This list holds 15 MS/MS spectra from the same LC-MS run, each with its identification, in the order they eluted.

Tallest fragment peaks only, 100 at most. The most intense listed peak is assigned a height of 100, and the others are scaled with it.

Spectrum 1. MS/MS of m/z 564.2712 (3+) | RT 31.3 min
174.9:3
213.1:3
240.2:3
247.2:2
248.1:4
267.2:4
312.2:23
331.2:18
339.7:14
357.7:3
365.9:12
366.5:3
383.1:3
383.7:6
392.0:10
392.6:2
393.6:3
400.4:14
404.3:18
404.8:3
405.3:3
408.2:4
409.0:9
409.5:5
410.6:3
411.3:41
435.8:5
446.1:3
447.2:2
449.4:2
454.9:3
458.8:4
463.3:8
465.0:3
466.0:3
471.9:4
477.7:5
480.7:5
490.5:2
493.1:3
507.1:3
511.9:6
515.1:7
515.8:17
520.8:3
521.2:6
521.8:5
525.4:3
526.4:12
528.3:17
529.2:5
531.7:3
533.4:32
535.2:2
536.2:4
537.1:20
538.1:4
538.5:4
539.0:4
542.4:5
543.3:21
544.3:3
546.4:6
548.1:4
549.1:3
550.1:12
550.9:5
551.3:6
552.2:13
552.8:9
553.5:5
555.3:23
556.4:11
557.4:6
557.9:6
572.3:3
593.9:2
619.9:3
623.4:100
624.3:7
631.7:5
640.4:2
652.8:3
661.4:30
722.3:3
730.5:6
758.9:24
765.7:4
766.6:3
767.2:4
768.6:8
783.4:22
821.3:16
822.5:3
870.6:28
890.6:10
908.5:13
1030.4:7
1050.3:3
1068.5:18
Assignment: (+304.21)-VEQC(+57.02)SC(+57.02)PDVHR 0.99
Peak labels: {"411.3": "y3", "526.4": "y4", "623.4": "y5", "783.4": "y6", "870.6": "y7", "435.8": "y7^2", "1030.4": "y8", "515.8": "y8^2", "404.3": "b1", "533.4": "b2", "661.4": "b3", "331.2": "b3^2", "821.3": "b4", "908.5": "b5", "1068.5": "b6", "758.9": "b10^2", "312.2": "y2 or y5^2", "624.3": "y5+i", "822.5": "b4+i"}

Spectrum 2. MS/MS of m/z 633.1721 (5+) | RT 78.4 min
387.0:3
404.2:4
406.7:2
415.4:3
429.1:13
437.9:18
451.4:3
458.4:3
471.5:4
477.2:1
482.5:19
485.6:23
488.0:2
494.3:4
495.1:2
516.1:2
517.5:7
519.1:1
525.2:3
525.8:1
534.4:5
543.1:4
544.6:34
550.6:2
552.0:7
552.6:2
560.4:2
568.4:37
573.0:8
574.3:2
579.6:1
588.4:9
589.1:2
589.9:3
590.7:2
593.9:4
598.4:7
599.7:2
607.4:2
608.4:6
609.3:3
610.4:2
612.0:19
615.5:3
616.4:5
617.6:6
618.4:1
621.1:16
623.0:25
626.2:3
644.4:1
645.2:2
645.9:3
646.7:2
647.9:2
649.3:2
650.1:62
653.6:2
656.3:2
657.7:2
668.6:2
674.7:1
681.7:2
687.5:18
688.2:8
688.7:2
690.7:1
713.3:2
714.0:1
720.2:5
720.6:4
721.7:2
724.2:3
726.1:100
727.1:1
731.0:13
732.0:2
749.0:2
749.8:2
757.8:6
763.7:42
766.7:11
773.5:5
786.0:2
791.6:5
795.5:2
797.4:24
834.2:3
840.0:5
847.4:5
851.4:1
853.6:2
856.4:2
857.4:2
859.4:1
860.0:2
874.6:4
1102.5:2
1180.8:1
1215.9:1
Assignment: (+304.21)-VLAGQTLDINMAGEPK(+304.21)PNRPK(+304.21) 0.99
Peak labels: {"451.4": "y1", "568.4": "y10^3", "612.0": "y11^3", "650.1": "y12^3", "726.1": "y14^3", "763.7": "y15^3", "797.4": "y16^3", "404.2": "b1", "517.5": "b2", "588.4": "b3", "773.5": "b5", "874.6": "b6", "437.9": "b6^2", "731.0": "b11^2", "766.7": "b12^2", "687.5": "y3-NH3 or y13^3"}

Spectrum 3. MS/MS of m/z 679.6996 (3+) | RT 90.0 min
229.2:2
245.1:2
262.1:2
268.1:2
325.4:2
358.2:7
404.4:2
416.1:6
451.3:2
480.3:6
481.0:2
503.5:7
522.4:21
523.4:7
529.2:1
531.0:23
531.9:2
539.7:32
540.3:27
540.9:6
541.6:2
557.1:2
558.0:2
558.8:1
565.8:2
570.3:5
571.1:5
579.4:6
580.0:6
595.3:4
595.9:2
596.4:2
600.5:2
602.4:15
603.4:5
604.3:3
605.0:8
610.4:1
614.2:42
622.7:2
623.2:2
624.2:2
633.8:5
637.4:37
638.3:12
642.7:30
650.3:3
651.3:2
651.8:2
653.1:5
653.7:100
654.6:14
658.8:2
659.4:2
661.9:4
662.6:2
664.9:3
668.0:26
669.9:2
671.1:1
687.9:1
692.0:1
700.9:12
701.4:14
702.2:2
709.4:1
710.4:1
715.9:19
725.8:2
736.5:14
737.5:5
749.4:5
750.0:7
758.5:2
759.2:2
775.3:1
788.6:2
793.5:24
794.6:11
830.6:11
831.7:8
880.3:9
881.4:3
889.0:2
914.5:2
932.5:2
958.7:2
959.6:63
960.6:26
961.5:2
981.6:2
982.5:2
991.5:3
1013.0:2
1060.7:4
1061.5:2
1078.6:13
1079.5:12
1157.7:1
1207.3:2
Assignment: (+304.21)-VVVLDEPTSGVDPYSR 0.99
Peak labels: {"522.4": "y4", "637.4": "y5", "736.5": "y6", "793.5": "y7", "981.6": "y9", "1078.6": "y10", "539.7": "y10^2", "661.9": "y12^2", "404.4": "b1", "503.5": "b2", "602.4": "b3", "830.6": "b5", "959.6": "b6", "579.4": "b8^2", "700.9": "b11^2", "758.5": "b12^2", "245.1": "y2-NH3", "531.0": "y10-H2O^2", "614.2": "b9-H2O^2", "642.7": "b10-H2O^2", "523.4": "y4+i", "603.4": "b3+i", "638.3": "y5+i", "737.5": "y6+i", "794.6": "y7+i", "831.7": "b5+i", "960.6": "b6+i"}

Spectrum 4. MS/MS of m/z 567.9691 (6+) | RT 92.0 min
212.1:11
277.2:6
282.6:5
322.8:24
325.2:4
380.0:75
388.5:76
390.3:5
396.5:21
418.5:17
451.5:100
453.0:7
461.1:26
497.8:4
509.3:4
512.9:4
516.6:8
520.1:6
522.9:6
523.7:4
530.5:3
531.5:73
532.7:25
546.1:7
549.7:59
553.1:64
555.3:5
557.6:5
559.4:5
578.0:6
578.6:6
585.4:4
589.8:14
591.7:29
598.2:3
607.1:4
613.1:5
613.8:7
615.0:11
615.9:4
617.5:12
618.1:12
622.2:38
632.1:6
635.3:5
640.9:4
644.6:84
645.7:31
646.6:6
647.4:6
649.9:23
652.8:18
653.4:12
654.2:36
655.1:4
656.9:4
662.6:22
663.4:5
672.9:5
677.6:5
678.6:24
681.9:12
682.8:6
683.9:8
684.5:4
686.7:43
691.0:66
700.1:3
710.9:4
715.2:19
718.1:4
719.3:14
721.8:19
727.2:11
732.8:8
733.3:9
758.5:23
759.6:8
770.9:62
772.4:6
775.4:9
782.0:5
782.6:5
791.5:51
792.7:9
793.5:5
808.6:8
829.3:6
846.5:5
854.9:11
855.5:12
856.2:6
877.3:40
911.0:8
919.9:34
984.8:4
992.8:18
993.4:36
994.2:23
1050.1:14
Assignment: (+304.21)-IIIFEQENFQGHSHELSGPC(+57.02)PNLK(+304.21) 0.98
Peak labels: {"451.5": "y1", "678.6": "y3", "388.5": "y4^2", "418.5": "b1", "531.5": "b2", "644.6": "b3", "993.4": "b14^2", "662.6": "b14^3", "791.5": "b18^3 or b4", "532.7": "b2+i", "645.7": "b3+i"}

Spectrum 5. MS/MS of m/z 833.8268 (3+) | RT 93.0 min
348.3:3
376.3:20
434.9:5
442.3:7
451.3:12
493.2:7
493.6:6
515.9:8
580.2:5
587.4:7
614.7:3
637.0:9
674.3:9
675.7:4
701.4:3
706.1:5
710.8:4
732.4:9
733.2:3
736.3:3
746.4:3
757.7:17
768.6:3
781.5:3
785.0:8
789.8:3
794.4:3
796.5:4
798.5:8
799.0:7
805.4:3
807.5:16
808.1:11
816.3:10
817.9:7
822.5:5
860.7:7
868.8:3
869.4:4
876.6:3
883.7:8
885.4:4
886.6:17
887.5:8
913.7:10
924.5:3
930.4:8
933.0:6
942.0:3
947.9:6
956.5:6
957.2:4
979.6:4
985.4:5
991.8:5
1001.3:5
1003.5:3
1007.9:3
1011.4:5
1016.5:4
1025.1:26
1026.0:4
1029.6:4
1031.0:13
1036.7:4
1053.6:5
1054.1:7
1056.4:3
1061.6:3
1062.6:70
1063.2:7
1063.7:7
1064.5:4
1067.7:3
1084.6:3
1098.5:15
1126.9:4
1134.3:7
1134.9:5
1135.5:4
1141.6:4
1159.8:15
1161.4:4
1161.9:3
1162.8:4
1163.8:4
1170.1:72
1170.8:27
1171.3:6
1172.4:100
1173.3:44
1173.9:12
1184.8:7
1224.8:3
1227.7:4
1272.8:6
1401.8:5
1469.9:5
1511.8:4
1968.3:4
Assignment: (+304.21)-APNSPDVLEIEFK(+304.21)K(+304.21) 0.99
Peak labels: {"451.3": "y1", "883.7": "y2", "1031.0": "y3", "1159.8": "y4", "1272.8": "y5", "637.0": "y5^2", "1401.8": "y6", "807.5": "y8^2", "913.7": "y10^2", "957.2": "y11^2", "1062.6": "y13^2", "376.3": "b1", "587.4": "b3", "674.3": "b4", "886.6": "b6", "985.4": "b7", "1098.5": "b8", "1227.7": "b9", "1469.9": "b11", "1025.1": "b13^2", "869.4": "b6-NH3", "348.3": "a1", "887.5": "b6+i"}

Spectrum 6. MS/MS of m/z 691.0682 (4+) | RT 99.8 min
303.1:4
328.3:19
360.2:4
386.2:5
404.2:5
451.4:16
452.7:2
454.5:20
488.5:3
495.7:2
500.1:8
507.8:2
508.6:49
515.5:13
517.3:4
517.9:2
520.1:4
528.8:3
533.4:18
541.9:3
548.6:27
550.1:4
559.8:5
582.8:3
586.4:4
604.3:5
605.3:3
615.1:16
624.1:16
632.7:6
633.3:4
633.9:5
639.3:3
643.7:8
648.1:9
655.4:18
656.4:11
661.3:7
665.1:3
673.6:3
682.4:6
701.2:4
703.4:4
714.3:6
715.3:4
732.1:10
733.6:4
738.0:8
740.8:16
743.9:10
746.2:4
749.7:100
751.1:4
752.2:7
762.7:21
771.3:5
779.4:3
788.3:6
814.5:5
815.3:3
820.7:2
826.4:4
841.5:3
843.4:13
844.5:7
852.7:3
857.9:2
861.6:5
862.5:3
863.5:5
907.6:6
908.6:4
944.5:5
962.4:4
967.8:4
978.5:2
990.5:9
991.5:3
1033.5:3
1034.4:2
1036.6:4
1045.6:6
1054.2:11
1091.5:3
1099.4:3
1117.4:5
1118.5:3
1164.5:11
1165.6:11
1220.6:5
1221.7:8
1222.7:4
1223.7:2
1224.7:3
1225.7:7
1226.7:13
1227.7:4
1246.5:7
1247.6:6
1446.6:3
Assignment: (+42.01)-METEQPEETFPNTETNGEFGK(+304.21) 0.99
Peak labels: {"451.4": "y1", "508.6": "y2", "655.4": "y3", "328.3": "y3^2", "841.5": "y5", "749.7": "y11^2", "303.1": "b2", "404.2": "b3", "533.4": "b4", "661.3": "b5", "1054.2": "b18^2", "624.1": "b10-H2O^2"}

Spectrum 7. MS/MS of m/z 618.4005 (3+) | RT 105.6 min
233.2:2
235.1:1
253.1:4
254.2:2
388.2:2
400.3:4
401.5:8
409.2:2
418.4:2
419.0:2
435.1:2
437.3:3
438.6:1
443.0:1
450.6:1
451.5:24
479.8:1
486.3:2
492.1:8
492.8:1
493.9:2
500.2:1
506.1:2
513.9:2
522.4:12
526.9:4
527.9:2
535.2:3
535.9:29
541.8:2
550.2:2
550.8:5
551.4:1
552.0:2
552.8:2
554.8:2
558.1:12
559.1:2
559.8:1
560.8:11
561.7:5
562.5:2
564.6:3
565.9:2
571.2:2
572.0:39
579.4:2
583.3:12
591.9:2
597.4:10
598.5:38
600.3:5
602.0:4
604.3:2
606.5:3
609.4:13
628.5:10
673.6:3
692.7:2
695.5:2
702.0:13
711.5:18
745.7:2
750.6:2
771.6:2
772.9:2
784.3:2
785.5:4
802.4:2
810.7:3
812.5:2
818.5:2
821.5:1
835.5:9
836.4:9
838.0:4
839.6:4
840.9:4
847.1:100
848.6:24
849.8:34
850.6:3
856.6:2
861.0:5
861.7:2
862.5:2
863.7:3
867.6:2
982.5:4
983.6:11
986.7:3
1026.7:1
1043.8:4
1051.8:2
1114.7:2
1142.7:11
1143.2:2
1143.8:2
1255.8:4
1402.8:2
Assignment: (+304.21)-LRVEALGVIFK(+304.21) 0.99
Peak labels: {"451.5": "y1", "598.5": "y2", "711.5": "y3", "810.7": "y4", "867.6": "y5", "1051.8": "y7", "418.4": "b1", "673.6": "b3", "437.3": "b5^2", "986.7": "b6", "1043.8": "b7", "522.4": "b7^2", "1142.7": "b8", "572.0": "b8^2", "1255.8": "b9", "628.5": "b9^2", "1402.8": "b10", "702.0": "b10^2", "785.5": "b4-NH3"}

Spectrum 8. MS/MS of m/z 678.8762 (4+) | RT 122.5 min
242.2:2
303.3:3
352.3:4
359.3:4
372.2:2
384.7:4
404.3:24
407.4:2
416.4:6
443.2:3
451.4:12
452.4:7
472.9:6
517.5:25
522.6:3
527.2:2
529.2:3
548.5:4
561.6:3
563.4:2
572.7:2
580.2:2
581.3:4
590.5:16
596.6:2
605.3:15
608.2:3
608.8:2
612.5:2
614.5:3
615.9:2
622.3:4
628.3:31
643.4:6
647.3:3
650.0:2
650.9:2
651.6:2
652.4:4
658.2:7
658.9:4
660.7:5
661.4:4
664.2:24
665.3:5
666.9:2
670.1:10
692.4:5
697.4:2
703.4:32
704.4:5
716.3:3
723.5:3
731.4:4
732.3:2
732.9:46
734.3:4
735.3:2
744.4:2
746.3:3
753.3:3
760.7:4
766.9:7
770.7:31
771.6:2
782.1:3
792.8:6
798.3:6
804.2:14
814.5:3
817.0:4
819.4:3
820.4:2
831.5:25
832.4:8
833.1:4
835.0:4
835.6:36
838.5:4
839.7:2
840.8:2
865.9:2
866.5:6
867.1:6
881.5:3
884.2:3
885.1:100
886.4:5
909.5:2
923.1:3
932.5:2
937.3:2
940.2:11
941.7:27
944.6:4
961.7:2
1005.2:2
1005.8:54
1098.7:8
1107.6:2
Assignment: (+304.21)-VLVTSVPHAMTGGDVLQWITQR 0.99
Peak labels: {"303.3": "y2", "703.4": "y5", "831.5": "y6", "944.6": "y7", "732.9": "y20^3", "770.7": "y21^3", "605.3": "b9^2", "835.6": "b14^2", "885.1": "b15^2", "941.7": "b16^2", "1005.8": "b17^2", "814.5": "y6-NH3", "404.3": "y3 or b1", "517.5": "b2 or y4", "704.4": "y5+i", "832.4": "y6+i"}

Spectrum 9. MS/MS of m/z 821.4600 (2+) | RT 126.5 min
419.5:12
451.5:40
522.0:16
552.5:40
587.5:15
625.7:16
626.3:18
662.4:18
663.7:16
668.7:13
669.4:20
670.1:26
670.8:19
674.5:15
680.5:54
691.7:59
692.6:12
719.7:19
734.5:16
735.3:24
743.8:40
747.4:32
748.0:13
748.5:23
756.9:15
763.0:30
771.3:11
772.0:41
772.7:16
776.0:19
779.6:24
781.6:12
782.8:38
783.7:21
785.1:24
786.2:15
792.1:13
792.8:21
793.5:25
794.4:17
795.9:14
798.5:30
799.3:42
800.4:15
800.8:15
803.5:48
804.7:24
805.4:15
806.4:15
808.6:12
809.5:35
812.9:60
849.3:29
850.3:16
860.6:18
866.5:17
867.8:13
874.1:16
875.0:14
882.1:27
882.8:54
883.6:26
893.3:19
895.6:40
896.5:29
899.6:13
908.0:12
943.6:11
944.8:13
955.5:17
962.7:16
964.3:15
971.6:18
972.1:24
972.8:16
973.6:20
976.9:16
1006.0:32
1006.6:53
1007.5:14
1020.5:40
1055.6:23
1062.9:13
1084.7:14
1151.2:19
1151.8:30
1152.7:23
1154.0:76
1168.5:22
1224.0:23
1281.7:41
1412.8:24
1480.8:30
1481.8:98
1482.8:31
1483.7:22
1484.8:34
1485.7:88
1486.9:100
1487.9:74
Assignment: (+304.21)-NSYLLC(+57.02)LLWR 0.90
Peak labels: {"587.5": "y4", "747.4": "y5", "860.6": "y6", "973.6": "y7", "669.4": "b3", "895.6": "b5", "1055.6": "b6", "1168.5": "b7", "1281.7": "b8", "812.9": "precursor-H2O^2"}

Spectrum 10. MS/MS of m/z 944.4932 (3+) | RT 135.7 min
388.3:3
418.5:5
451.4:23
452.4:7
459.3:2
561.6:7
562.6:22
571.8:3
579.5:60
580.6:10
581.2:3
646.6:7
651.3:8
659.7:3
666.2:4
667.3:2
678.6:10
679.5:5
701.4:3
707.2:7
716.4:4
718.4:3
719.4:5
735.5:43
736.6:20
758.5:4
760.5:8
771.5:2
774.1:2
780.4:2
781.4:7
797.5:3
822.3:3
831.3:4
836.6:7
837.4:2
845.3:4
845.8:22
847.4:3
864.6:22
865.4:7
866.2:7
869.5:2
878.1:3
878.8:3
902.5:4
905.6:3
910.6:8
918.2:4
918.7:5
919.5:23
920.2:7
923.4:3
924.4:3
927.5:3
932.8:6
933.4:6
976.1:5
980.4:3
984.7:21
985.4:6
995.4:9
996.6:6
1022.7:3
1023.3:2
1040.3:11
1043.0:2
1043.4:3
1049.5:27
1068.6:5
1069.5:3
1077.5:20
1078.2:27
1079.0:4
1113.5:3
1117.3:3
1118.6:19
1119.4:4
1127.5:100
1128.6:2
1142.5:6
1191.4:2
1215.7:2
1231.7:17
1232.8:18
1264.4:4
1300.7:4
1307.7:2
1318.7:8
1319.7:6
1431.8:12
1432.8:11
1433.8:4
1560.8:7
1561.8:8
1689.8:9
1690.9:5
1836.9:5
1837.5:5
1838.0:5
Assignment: (+304.21)-IDINGDGELSLEEFMEGVQK(+304.21) 0.99
Peak labels: {"451.4": "y1", "579.5": "y2", "678.6": "y3", "735.5": "y4", "864.6": "y5", "995.4": "y6", "571.8": "y7^2", "646.6": "b3", "760.5": "b4", "1118.6": "b8", "1231.7": "b9", "1318.7": "b10", "1431.8": "b11", "716.4": "b11^2", "1560.8": "b12", "1689.8": "b13", "845.8": "b13^2", "1836.9": "b14", "984.7": "b15^2", "1049.5": "b16^2", "1077.5": "b17^2", "1127.5": "b18^2", "1300.7": "b10-H2O", "1040.3": "b16-H2O^2", "452.4": "y1+i", "580.6": "y2+i", "679.5": "y3+i", "736.6": "y4+i", "865.4": "y5+i", "996.6": "y6+i", "1119.4": "b8+i", "1319.7": "b10+i", "1432.8": "b11+i", "1561.8": "b12+i", "1690.9": "b13+i"}

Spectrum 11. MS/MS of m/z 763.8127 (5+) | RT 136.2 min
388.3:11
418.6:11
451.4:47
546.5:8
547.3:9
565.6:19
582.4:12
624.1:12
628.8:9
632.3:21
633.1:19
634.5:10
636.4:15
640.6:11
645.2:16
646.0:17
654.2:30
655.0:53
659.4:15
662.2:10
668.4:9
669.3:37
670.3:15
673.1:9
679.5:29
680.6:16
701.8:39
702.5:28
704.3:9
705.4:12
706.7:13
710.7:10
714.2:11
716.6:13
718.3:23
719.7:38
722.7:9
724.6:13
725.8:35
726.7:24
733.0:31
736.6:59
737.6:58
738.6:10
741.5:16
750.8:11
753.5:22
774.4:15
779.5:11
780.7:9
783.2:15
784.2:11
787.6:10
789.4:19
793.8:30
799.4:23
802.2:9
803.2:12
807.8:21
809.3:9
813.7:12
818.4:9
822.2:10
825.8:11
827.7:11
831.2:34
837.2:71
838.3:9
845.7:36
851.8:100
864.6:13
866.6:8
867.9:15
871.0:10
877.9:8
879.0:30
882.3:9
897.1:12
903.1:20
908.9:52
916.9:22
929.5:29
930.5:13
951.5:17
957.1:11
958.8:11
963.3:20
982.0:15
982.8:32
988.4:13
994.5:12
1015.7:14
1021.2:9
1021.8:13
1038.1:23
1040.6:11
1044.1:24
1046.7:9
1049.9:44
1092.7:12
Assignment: (+304.21)-NYSPYYNTIDDLK(+304.21)DQIVDLTVGNNK(+304.21) 0.99
Peak labels: {"451.4": "y1", "679.5": "y3", "736.6": "y4", "837.2": "y17^3", "908.9": "y19^3", "582.4": "b2", "669.3": "b3", "929.5": "b5", "1092.7": "b6", "670.3": "b3+i", "680.6": "y3+i", "930.5": "b5+i"}

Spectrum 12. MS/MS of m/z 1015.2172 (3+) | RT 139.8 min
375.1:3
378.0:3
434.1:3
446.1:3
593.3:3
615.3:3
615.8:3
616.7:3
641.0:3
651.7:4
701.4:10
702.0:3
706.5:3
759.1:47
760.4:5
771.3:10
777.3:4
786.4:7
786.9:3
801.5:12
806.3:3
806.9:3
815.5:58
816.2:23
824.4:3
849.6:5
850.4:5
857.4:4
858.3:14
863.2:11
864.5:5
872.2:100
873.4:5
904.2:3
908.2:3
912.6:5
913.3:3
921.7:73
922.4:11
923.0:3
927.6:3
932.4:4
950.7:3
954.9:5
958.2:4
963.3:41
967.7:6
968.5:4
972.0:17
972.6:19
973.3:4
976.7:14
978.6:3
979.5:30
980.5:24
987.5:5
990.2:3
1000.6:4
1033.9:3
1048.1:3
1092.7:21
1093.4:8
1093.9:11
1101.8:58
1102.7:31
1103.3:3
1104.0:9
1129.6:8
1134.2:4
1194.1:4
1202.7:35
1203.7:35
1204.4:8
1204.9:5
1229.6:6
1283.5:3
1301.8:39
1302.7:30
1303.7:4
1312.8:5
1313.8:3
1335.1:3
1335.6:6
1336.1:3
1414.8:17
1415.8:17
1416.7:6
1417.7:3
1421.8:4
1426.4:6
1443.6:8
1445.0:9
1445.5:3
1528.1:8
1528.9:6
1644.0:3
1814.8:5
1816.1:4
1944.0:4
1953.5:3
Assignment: (+304.21)-NSSIASDIHGDDLIVTPFAQVLASLR 0.99
Peak labels: {"375.1": "y3", "786.4": "y7", "1101.8": "y10", "1202.7": "y11", "1301.8": "y12", "1414.8": "y13", "1528.1": "y14", "908.2": "y17^2", "976.7": "y18^2", "1134.2": "y21^2", "593.3": "b3", "706.5": "b4", "777.3": "b5", "864.5": "b6", "979.5": "b7", "1092.7": "b8", "1229.6": "b9", "701.4": "b11^2", "759.1": "b12^2", "815.5": "b13^2", "872.2": "b14^2", "921.7": "b15^2", "972.0": "b16^2", "1129.6": "b19^2", "760.4": "b5-NH3", "863.2": "b14-H2O^2", "963.3": "b16-H2O^2", "1102.7": "y10+i", "1302.7": "y12+i", "1415.8": "y13+i"}

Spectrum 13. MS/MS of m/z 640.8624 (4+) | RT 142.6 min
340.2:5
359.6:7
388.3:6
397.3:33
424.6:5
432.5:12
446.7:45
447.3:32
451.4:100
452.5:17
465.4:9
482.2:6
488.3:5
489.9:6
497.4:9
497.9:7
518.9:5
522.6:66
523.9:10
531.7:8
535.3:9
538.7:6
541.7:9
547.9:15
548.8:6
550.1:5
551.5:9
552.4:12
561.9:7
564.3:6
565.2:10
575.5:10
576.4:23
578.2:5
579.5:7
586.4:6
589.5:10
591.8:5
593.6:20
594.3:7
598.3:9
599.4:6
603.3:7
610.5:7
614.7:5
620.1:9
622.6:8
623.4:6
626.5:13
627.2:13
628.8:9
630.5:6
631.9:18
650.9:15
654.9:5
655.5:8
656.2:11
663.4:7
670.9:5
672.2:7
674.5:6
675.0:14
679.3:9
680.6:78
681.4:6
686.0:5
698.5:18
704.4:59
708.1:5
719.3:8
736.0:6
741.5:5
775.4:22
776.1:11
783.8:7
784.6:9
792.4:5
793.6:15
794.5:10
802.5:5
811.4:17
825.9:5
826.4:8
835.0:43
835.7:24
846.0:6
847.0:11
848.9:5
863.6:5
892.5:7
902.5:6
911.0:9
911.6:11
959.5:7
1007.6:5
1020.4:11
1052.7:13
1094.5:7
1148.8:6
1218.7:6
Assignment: (+304.21)-FVQNVTSDLQLAAEFAAK(+304.21) 0.99
Peak labels: {"451.4": "y1", "522.6": "y2", "593.6": "y3", "627.2": "y9^2", "784.6": "y12^2", "835.0": "y13^2", "551.5": "b2", "793.6": "b4", "397.3": "b4^2", "811.4": "b12^2", "1020.4": "b16^2", "1052.7": "a7", "794.5": "b4+i"}

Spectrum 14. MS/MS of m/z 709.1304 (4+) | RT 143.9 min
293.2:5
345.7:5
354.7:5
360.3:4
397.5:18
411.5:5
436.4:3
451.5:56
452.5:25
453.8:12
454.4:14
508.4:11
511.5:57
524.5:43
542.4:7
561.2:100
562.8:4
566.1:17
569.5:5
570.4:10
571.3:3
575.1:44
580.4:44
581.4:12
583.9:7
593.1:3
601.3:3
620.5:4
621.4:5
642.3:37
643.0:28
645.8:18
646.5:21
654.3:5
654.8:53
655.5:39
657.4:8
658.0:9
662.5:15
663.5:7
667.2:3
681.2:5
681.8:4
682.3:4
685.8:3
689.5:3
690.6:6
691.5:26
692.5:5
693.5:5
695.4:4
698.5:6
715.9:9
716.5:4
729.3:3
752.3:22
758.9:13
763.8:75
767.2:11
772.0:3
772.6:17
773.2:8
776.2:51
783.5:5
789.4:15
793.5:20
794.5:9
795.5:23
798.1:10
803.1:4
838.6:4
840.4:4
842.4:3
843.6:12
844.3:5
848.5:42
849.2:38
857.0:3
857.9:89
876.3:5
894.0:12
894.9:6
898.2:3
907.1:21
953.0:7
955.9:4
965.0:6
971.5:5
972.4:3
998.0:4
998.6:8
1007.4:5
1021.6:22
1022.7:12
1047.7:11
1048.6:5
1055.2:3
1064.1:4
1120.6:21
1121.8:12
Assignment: (+304.21)-FPLMLDVYELC(+57.02)TPELQEK(+304.21) 0.99
Peak labels: {"451.5": "y1", "580.4": "y2", "1047.7": "y6", "524.5": "y6^2", "575.1": "y7^2", "654.8": "y8^2", "776.2": "y10^2", "857.9": "y11^2", "907.1": "y12^2", "662.5": "b3", "793.5": "b4", "397.5": "b4^2", "1021.6": "b6", "511.5": "b6^2", "1120.6": "b7", "763.8": "b10^2", "843.6": "b11^2", "894.0": "b12^2", "691.5": "y3-NH3", "581.4": "y2+i", "663.5": "b3+i", "692.5": "y3-NH3+i", "794.5": "b4+i", "1022.7": "b6+i", "1048.6": "y6+i", "1121.8": "b7+i"}

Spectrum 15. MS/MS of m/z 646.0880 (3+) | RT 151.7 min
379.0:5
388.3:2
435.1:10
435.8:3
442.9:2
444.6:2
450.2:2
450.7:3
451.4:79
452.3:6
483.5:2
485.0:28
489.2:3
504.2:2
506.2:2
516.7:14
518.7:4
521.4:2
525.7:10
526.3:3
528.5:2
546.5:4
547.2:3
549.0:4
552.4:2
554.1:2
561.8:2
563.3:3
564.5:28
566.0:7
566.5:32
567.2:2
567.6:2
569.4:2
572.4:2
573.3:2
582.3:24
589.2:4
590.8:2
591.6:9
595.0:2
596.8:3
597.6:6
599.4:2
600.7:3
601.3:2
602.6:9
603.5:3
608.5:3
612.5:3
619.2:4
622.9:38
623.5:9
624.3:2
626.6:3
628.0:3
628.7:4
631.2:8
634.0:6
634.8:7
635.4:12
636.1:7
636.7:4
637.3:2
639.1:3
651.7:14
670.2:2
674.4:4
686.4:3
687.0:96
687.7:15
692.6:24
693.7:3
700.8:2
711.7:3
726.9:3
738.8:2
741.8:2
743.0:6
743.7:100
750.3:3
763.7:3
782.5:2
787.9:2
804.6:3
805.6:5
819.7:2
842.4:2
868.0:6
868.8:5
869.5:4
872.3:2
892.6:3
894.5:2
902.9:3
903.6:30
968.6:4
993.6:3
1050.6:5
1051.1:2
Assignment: (+304.21)-LPQILVYLGALK(+304.21) 0.99
Peak labels: {"451.4": "y1", "564.5": "y2", "635.4": "y3", "692.6": "y4", "805.6": "y5", "566.5": "b7^2", "622.9": "b8^2", "651.7": "b9^2", "687.0": "b10^2", "743.7": "b11^2", "485.0": "y6^2 or b6^2", "452.3": "y1+i", "693.7": "y4+i"}

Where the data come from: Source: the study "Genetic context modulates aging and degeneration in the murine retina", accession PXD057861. Sample origin: Mus musculus. Recorded for this sample: material: retina; mixed conditions: nine mouse strains at 4, 12 and 18 months, both sexes, plus pooled carrier channel. Proteins were cut into peptides with trypsin. MS2 spectra: CID, acquired on Orbitrap Eclipse. MS2 resolution: low (0.5 m/z tolerance).